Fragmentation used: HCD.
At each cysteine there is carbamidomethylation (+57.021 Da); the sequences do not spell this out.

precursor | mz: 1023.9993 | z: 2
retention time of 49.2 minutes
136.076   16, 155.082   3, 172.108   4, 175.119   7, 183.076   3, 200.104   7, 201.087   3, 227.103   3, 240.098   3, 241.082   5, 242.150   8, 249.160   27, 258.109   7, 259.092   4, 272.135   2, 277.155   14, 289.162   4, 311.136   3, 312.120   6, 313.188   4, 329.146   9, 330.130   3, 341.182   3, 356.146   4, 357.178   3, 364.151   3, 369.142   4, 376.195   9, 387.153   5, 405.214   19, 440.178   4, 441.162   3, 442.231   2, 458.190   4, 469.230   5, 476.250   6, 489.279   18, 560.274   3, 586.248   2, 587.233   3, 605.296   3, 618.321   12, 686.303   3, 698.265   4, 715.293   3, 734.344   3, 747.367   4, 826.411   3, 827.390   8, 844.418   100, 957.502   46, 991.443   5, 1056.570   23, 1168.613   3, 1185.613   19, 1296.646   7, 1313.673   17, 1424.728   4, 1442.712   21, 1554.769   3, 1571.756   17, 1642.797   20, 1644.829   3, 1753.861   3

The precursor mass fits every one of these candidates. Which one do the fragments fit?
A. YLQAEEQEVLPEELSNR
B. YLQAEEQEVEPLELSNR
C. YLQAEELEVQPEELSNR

A.

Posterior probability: 99%
Fragment matches: 844.42: y7, 957.50: y8, 249.16: a2, 1056.57: y9, 1442.71: y12, 1642.80: y14, 1185.61: y10, 405.21: b3, 489.28: y4, 1571.76: y13, 1313.67: y11, 136.08: immonium Y, 277.16: b2, 618.32: y5, 376.20: y3, 329.15: internal QAE, 827.39: y7-NH3, 242.15: internal LQ, 200.10: internal QA, 175.12: y1, 258.11: internal EQ, 1296.65: y11-NH3, 312.12: internal AEE-H2O, 476.25: b4, 991.44: b8, 387.15: internal EEQ, 469.23: internal LPEE, 241.08: internal EE-H2O, 369.14: internal EEQ-H2O, 313.19: internal LQA, 356.15: internal PEE, 259.09: internal EE, 747.37: y6, 458.19: internal QAEE, 289.16: y2, 172.11: internal QA-CO, 240.10: internal EQ-H2O, 183.08: internal AE-H2O, 826.41: y7-H2O, 605.30: b5, 330.13: internal AEE, 311.14: internal QAE-H2O, 734.34: b6, 201.09: internal AE, 357.18: internal QEV, 227.10: internal PE, 442.23: internal LQAE, 272.14: y2-NH3